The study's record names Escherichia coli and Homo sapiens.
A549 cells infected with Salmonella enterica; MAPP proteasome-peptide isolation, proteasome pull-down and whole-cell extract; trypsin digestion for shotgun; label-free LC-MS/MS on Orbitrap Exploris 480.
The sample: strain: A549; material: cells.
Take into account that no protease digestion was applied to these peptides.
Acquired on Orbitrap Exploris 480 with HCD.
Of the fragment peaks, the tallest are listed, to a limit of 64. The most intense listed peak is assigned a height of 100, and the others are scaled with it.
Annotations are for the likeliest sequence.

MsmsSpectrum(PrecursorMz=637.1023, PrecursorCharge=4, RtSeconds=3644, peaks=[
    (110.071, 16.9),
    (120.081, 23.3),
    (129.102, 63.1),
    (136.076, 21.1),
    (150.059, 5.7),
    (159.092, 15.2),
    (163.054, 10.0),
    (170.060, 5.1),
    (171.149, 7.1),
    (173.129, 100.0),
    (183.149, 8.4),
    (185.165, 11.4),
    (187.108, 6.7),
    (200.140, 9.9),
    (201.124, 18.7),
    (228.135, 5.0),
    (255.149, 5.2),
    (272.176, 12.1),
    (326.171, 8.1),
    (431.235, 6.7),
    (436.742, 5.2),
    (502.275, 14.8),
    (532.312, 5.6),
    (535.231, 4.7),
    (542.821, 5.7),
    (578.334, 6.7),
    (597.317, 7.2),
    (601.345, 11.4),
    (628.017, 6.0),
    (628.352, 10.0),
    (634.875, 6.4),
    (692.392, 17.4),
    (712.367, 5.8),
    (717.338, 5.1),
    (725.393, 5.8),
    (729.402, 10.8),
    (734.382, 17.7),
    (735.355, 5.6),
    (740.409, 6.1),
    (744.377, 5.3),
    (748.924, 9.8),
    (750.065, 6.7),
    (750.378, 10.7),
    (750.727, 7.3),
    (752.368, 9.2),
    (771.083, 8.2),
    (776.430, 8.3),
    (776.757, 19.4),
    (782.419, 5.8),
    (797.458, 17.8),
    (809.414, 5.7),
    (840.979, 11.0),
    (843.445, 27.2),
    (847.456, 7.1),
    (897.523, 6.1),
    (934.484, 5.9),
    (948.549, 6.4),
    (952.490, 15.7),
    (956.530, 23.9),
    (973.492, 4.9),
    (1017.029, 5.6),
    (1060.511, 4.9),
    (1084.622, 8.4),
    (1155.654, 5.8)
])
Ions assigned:
431.235  y3
502.275  y4
601.345  y5
729.402  y6
843.445  y7
956.530  y8
1084.622  y9
542.821  y9++
1155.654  y10
578.334  y10++
634.875  y11++
692.392  y12++
748.924  y13++
797.458  y14++
840.979  y15++
897.523  y16++
782.419  y21+++
201.124  b2
752.368  b7
952.490  b9
712.367  y6-NH3
740.409  y13-NH3++
735.355  b7-NH3
847.456  b8-H2O
934.484  b9-H2O
173.129  a2
200.140  int AK
228.135  int LN
326.171  int PLD
110.071  H immonium
ID: SIQGQHTISPLDLAKLNQVARQQ
Certainty: confident, 99%
PTMs: none | Calculated mass: 2544.3772 Da | Precursor error: +1.1 ppm | Share of listed intensity explained: 54% | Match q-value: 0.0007 | From protein: Poly(rC)-binding protein 1 (PCBP1, Q15365) | Position in protein: 223-245 | Observed mass: 2544.380 Da